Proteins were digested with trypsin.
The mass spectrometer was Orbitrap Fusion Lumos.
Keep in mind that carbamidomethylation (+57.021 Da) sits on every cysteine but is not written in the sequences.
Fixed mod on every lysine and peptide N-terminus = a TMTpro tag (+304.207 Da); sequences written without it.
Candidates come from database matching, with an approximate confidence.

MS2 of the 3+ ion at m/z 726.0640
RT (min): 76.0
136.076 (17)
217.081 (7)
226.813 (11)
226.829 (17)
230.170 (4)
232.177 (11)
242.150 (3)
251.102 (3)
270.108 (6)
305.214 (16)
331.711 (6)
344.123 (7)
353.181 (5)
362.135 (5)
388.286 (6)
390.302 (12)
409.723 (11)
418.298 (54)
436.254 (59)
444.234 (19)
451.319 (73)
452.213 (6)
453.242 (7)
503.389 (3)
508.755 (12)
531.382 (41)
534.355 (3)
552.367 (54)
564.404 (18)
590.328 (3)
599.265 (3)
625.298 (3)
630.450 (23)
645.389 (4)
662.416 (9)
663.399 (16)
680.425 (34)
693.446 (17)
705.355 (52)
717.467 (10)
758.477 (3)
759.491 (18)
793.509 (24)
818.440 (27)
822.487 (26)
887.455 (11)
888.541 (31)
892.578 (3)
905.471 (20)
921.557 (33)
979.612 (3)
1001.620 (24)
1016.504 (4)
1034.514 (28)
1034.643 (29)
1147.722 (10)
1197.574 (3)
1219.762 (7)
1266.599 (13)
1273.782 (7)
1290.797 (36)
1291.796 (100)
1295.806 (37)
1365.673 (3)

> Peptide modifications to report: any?
No.

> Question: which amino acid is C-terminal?
K = lysine.

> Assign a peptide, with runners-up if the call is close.
MPGDLSEYSVIQTK (0.99)

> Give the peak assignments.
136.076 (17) imm Y
217.081 (7) unknown
226.813 (11) unknown
226.829 (17) unknown
230.170 (4) unknown
232.177 (11) unknown
242.150 (3) unknown
251.102 (3) unknown
270.108 (6) internal PGD
305.214 (16) whole tag
331.711 (6) y3-H2O²⁺
344.123 (7) unknown
353.181 (5) unknown
362.135 (5) unknown
388.286 (6) unknown
390.302 (12) unknown
409.723 (11) unknown
418.298 (54) unknown
436.254 (59) b1
444.234 (19) unknown
451.319 (73) y1
452.213 (6) unknown
453.242 (7) unknown
503.389 (3) unknown
508.755 (12) unknown
531.382 (41) unknown
534.355 (3) y2-H2O
552.367 (54) y2
564.404 (18) unknown
590.328 (3) b3
599.265 (3) internal PGDLSE
625.298 (3) unknown
630.450 (23) unknown
645.389 (4) unknown
662.416 (9) y3-H2O
663.399 (16) y3-NH3
680.425 (34) y3
693.446 (17) unknown
705.355 (52) b4
717.467 (10) unknown
758.477 (3) unknown
759.491 (18) unknown
793.509 (24) y4
818.440 (27) b5
822.487 (26) unknown
887.455 (11) b6-H2O
888.541 (31) unknown
892.578 (3) y5
905.471 (20) b6
921.557 (33) unknown
979.612 (3) y6
1001.620 (24) unknown
1016.504 (4) b7-H2O
1034.514 (28) b7
1034.643 (29) unknown
1147.722 (10) unknown
1197.574 (3) b8
1219.762 (7) unknown
1266.599 (13) b9-H2O
1273.782 (7) unknown
1290.797 (36) unknown
1291.796 (100) unknown
1295.806 (37) unknown
1365.673 (3) b10-H2O

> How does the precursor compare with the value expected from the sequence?
Against the calculated m/z of 726.0654, the error is -1.9 ppm.